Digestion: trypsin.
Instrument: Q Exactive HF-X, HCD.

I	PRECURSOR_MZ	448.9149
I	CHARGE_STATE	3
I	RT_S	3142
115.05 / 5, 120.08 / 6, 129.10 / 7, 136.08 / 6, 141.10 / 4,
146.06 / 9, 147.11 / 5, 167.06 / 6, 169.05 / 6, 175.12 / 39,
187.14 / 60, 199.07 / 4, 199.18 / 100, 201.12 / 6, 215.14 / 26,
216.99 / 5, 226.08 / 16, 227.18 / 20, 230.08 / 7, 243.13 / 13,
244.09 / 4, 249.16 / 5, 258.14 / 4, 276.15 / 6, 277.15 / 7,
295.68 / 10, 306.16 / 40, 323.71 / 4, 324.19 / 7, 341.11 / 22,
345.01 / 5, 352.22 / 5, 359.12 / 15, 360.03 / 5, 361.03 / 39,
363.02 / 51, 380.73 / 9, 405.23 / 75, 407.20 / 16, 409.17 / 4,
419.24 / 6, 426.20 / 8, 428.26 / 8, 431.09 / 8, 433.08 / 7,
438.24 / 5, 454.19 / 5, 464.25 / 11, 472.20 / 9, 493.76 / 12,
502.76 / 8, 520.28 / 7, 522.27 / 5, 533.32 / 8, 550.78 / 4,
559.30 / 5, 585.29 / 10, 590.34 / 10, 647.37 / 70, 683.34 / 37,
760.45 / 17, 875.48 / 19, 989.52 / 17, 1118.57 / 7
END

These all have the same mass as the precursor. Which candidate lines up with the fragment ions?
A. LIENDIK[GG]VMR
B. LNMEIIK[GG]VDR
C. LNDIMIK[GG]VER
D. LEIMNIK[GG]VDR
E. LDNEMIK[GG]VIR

Choice A (LIENDIK[GG]VMR). Matches (b and y ions) = 13 for A, 2 for B, 2 for C, 3 for D and 2 for E.

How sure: very high
Matched peaks:
y1: 175.12
a2: 199.18
internal IE-CO: 215.14
internal EN-H2O: 226.08
b2: 227.18
internal ND: 230.08
internal IE: 243.13
internal EN: 244.09
y2: 306.16
y4^2: 324.19
internal END-H2O: 341.11
internal END: 359.12
y5^2: 380.73
y3: 405.23
y6^2: 438.24
internal IEND: 472.20
y8-H2O^2: 550.78
b5: 585.29
y4: 647.37
y5: 760.45
y6: 875.48
y7: 989.52
y8: 1118.57